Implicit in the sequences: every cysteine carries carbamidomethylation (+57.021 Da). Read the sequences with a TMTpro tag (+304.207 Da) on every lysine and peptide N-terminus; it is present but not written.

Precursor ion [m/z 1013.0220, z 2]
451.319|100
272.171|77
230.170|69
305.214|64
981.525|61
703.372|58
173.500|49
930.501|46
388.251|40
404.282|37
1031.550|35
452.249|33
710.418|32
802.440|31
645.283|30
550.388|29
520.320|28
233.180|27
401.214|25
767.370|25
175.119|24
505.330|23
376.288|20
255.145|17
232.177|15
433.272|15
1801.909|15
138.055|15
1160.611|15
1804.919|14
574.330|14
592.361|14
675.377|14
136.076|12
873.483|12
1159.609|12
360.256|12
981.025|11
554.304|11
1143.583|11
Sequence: M[+15.9949]WEVQTGYCVK - 0.99
Formula: C78[13C]14H143N17[15N]4O25S2 | Theoretical neutral mass: 2024.0357 Da | Mass error: -3.1 ppm | Bonds covered: 9 of 10 | Order not fixed by the main ion series: W2-E3
Assigned peaks: 136.076 = imm Y; 305.214 = cleaved tag; 451.319 = y_1; 452.249 = b_1; 550.388 = y_2; 574.330 = b_2-64; 703.372 = b_3-64; 710.418 = y_3; 767.370 = b_3; 802.440 = b_4-64; 873.483 = y_4; 930.501 = y_5; 981.025 = precursor-64^2+; 1031.550 = y_6; 1159.609 = y_7; 1160.611 = y_7 iso1

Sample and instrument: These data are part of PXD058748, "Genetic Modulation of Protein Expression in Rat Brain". The biological material was derived from Rattus norvegicus. Experimental condition: material: whole brain. Digestion: trypsin. These are HCD spectra acquired on Orbitrap Fusion.